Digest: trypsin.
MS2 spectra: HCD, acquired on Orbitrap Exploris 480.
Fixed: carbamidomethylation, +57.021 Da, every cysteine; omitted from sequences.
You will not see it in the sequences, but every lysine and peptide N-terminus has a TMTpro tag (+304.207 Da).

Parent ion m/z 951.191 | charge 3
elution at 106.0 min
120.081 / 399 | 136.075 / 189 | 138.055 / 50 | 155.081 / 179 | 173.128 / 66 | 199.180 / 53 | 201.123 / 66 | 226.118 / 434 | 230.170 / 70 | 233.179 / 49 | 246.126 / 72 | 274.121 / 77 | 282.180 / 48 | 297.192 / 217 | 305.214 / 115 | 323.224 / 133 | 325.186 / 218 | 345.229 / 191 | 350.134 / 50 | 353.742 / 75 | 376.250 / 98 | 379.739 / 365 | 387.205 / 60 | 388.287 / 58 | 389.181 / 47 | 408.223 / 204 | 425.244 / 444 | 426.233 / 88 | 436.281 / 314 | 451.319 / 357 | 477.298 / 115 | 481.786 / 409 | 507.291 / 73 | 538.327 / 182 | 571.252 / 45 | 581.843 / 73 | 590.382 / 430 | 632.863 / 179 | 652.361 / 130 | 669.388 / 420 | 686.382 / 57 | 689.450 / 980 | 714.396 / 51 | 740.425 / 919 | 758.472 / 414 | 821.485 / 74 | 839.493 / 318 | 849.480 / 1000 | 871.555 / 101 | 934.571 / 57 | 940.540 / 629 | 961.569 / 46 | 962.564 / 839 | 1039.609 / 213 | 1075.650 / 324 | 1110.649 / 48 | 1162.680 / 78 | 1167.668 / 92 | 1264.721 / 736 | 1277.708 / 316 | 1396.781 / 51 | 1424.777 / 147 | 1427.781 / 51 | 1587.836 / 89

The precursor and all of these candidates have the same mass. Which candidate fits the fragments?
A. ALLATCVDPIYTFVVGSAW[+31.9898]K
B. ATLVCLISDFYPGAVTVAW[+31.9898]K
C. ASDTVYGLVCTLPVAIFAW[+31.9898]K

B. Matched b and y ion counts: 4 for A, 23 for B and 4 for C.

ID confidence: 90%
Peaks accounted for: b5 = 849.480 | b4 = 689.450 | y3 = 740.425 | b6 = 962.564 | y9 = 1264.721 | y5 = 940.540 | int(PGA) = 226.118 | b3 = 590.382 | y2 = 669.388 | imm(F) = 120.081 | y1 = 451.319 | b7 = 1075.650 | y4 = 839.493 | b9 = 1277.708 | int(PGAV) = 325.186 | y6 = 1039.609 | imm(Y) = 136.075 | y9(2+) = 632.863 | int(PG) = 155.081 | b10 = 1424.777 | y2-NH3 = 652.361 | b2 = 477.298 | cleaved tag = 305.214 | b1 = 376.250 | y8 = 1167.668 | b11 = 1587.836 | int(PGAVT) = 426.233 | b8 = 1162.680 | int(CL) = 274.121 | y4-H2O = 821.485 | int(CL-CO) = 246.126 | int(IS) = 201.123 | int(IS-CO) = 173.128 | int(CLI) = 387.205 | a6 = 934.571 | a10 = 1396.781 | y10 = 1427.781 | y10(2+) = 714.396 | int(SDF) = 350.134 | y7 = 1110.649 | int(VAW[+31.9898]) = 389.181